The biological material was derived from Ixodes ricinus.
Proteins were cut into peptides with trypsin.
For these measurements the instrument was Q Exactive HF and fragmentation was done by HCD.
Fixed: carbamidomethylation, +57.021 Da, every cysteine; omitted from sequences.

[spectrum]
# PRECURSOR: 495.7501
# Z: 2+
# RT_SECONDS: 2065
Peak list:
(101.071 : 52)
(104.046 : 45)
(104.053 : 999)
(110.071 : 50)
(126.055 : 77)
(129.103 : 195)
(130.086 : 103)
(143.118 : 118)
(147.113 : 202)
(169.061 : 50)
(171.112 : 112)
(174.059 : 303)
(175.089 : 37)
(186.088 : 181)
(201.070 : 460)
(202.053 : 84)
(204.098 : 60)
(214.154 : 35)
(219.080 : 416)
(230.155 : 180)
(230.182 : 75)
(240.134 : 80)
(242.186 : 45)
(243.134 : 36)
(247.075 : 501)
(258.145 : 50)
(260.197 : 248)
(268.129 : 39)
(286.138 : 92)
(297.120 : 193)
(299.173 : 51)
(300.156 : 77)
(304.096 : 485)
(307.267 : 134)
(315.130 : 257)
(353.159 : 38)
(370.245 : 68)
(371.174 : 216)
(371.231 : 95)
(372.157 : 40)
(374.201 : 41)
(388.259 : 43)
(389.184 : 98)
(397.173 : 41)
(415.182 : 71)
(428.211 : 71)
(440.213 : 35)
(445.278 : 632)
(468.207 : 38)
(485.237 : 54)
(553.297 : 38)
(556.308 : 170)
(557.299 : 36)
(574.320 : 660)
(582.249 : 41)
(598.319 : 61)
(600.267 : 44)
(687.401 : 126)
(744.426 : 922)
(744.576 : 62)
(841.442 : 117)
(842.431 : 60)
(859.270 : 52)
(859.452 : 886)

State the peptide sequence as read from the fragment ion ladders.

The precursor appears at m/z 495.7501 with charge 2+; its neutral mass is 989.486 Da.

y series, C-terminal residue first, counted from water plus a proton (19.018):
y1 147.113: +128.095 = K
y2 260.197: +113.084 = L/I
y3 388.259: +128.062 = Q
y4 445.278: +57.019 = G
y5 574.320: +129.042 = E
y6 687.401: +113.081 = L/I
y7 744.426: +57.025 = G
y8 859.452: +115.026 = D
Mass difference, last y ion to MH+: 131.04 = M

b series read N-terminus first; origin at a proton (1.007):
b2 247.075: +246.068 = possibly D + M
b3 304.096: +57.021 = G

The matched peptide reads MDGLEGQLK and has a calculated mass of 989.485 Da. The masses do not tell L from I, so that choice is not read from the ladders.

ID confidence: 0.99
Fragment annotation: y1 +K 147.113, y2 +L 260.197, y3 +Q 388.259, y4 +G 445.278, y5 +E 574.320, y6 +L 687.401, y7 +G 744.426, y8 +D 859.452, b2 +MD 247.075, b3 +G 304.096, y1-H2O 129.103, y1-NH3 130.086, y2-H2O 242.186, y3-H2O 370.245, y3-NH3 371.231, y5-H2O 556.308, y5-NH3 557.299, y8-H2O 841.442, y8-NH3 842.431, a2 219.080, GL-CO internal 143.118, GL internal 171.112, GQ internal 186.088, LE internal 243.134, DGL internal 286.138, EGQ-H2O internal 297.120, GQL internal 299.173, GLE internal 300.156, EGQ internal 315.130, DGLE internal 415.182, LEGQ internal 428.211, imm Q 101.071, imm M 104.053